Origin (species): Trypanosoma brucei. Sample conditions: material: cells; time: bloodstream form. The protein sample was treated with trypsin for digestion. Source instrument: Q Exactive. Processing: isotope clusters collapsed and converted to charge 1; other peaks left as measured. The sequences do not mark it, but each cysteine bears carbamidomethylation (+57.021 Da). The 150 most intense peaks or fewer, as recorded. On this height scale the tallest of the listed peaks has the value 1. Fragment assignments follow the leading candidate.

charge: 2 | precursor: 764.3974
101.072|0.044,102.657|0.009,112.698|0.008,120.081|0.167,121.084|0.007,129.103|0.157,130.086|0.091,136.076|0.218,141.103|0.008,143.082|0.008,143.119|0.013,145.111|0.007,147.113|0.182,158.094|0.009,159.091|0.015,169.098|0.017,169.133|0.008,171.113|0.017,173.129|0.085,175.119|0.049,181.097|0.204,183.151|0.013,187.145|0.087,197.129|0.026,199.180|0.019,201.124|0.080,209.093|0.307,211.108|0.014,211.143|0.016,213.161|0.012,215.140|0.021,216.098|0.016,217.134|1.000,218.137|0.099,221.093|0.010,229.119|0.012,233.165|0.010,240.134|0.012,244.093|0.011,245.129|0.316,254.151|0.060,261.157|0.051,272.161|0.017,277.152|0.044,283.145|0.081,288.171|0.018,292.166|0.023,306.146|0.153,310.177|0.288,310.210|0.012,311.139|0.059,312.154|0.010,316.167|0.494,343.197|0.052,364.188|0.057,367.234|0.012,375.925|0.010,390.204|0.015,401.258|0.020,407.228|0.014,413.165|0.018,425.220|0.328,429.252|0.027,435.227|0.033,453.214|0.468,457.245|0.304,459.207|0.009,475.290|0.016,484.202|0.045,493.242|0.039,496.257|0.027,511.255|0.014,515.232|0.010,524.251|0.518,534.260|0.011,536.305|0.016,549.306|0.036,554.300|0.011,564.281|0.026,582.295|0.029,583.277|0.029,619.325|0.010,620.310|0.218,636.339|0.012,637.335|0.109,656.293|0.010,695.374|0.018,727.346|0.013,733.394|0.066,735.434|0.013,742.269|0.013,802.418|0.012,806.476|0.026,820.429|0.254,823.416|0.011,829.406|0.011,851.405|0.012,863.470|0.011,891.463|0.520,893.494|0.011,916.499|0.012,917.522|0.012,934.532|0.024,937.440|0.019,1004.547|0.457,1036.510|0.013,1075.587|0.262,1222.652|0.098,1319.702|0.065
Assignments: 147.113 is y1 | 310.177 is y2 | 457.245 is y3 | 620.310 is y4 | 733.394 is y5 | 820.429 is y6 | 891.463 is y7 | 1004.547 is y8 | 1075.587 is y9 | 1222.652 is y10 | 1319.702 is y11 | 209.093 is b2 | 306.146 is b3 | 453.214 is b4 | 524.251 is b5 | 637.335 is b6 | 129.103 is y1-H2O | 130.086 is y1-NH3 | 292.166 is y2-H2O | 802.418 is y6-H2O | 619.325 is b6-H2O | 181.097 is a2 | 425.220 is a4 | 496.257 is a5 | 173.129 is internal SL-CO | 201.124 is internal SL | 217.134 is internal PF-CO | 245.129 is internal PF | 254.151 is internal LAS-H2O | 272.161 is internal LAS | 283.145 is internal YF-CO | 311.139 is internal YF | 316.167 is internal PFA | 343.197 is internal ALAS | 364.188 is internal SLY | 429.252 is internal PFAL | 435.227 is internal ASLY | 511.255 is internal SLYF | 101.072 is imm Q | 120.081 is imm F | 136.076 is imm Y | 121.084 is imm F iso1 | 218.137 is internal PF-CO iso1
Assignment: (-17.03)-QPPFALASLYFYK [99%]
Error: -0.5 ppm; Bonds covered: 11 of 12; Protein match: Ubiquitin carboxyl-terminal hydrolase (Tb03.48K5.520, Q582Q1); Residues: 713-725; Species: Trypanosoma brucei